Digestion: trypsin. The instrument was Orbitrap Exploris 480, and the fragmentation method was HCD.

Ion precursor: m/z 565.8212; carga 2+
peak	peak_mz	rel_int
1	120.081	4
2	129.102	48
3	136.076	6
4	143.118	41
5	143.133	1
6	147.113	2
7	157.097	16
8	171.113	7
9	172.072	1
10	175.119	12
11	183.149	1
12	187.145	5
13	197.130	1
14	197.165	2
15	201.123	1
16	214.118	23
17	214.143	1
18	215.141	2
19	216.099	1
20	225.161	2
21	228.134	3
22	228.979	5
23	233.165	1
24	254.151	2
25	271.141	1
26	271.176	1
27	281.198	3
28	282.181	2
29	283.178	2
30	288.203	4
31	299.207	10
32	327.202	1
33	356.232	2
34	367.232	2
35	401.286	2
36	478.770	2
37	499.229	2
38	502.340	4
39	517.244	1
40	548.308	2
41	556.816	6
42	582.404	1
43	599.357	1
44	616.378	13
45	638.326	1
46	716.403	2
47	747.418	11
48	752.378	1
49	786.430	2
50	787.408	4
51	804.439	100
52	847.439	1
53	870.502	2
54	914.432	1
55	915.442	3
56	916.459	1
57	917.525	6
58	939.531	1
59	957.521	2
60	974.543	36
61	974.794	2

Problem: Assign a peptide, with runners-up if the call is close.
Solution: GVGIGMNTLIR
Estimated confidence: 0.99

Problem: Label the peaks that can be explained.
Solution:
ion	m/z
y7	804.439
a2	129.102
internal-GI-CO	143.118
y9	974.543
b3	214.118
b2	157.097
y5	616.378
y1	175.119
y6	747.418
a4	299.207
internal-GI	171.113
p-H2O++	556.816
y8	917.525
y4	502.340
y7-NH3	787.408
y2	288.203
internal-GIG	228.134
y3	401.286
y9-H2O++	478.770
y7-H2O	786.430
y9-NH3	957.521
y2-NH3	271.176
b4	327.202
y5-NH3	599.357
internal-NT	216.099

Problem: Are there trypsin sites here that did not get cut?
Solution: Zero missed sites.

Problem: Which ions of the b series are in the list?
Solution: b2, b3 and b4.

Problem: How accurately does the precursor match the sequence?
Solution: The theoretical m/z is 565.8212, which gives an error of +0.1 ppm.

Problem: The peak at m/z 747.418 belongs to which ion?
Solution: You are looking at y6 at m/z 747.418, which corresponds to the last 6 residues (MNTLIR), charge 1+.